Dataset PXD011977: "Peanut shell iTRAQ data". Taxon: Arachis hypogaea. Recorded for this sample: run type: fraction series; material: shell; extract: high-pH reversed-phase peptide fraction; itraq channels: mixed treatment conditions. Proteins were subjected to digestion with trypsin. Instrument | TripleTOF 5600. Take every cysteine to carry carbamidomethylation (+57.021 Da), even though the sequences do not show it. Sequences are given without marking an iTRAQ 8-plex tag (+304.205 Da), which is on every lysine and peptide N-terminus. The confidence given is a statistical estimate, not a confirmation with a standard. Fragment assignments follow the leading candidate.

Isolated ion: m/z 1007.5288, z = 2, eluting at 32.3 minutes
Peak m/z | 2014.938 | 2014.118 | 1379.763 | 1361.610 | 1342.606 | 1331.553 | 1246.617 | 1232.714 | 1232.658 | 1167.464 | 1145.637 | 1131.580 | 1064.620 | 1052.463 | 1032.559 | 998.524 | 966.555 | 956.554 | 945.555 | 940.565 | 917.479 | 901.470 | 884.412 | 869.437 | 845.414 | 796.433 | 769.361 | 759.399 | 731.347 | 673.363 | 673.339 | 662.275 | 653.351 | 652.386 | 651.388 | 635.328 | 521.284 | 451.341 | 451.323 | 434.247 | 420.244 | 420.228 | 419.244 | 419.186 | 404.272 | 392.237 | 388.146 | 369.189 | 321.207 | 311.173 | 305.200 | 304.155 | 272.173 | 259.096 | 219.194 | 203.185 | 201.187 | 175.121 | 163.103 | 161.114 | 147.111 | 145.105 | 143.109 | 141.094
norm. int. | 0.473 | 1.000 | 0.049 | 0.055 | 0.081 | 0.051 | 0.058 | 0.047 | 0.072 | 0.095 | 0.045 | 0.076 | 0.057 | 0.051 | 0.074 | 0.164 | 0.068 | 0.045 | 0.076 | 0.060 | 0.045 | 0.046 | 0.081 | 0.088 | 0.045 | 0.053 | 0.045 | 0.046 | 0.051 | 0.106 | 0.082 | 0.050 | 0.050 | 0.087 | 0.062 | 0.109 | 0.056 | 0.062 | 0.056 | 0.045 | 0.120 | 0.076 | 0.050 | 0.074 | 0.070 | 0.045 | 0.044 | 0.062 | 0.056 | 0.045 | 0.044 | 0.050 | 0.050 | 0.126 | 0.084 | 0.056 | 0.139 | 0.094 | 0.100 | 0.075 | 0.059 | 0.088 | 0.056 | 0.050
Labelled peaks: 175.121: y1, 272.173: y2, 392.237: b1, 521.284: b2, 635.328: b3, 869.437: b5, 945.555: y9, 998.524: precursor-H2O²⁺, 1032.559: y10, 1145.637: y11, 1379.763: y13
Match: SENFSLSSSVTSIVPR 90%
Monoisotopic mass: 2013.0685 Da
Precursor error: -12.7 ppm
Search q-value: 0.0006
Observed mass: 2013.043 Da
Residues the ladder does not order: F4-S5, S8-V14